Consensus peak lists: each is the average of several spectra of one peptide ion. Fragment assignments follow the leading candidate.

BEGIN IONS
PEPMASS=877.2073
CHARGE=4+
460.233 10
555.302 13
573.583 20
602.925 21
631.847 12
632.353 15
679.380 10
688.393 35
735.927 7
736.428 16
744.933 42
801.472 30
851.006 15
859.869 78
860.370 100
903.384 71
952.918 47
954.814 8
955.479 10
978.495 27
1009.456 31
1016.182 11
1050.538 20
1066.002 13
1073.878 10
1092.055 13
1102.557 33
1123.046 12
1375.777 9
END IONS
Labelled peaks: 859.869 y15^2, 573.583 y15^3, 903.384 y16^2 +S, 952.918 y17^2 +V, 1009.456 y18^2 +L, 1066.002 y19^2 +I, 954.814 y26^3, 978.495 y27^3 +A, 1016.182 y28^3 +L, 1102.557 y31^3 +SAT, 460.233 b5, 631.847 b13^2, 1375.777 b14 +L, 688.393 b14^2, 744.933 b15^2 +I, 801.472 b16^2 +L, 851.006 b17^2 +V, 555.302 b6-H2O, 679.380 b14-H2O^2, 735.927 b15-H2O^2, 632.353 b13^2 M+1, 860.370 y15^2 M+1
Candidate: SLSATLASAHPLLLILVSPSASPNHSTHSYDYR, 0.90
PTMs: none
Elemental formula: C156H245N43O49
Monoisotopic mass: 3504.8001 Da
Bond coverage: 10 of 32
Residues whose order the peaks leave open: S1-L2, S3-T5, S8-L13, P19-R33

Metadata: Biological source: Zea mays. The experiment used CID for fragmentation.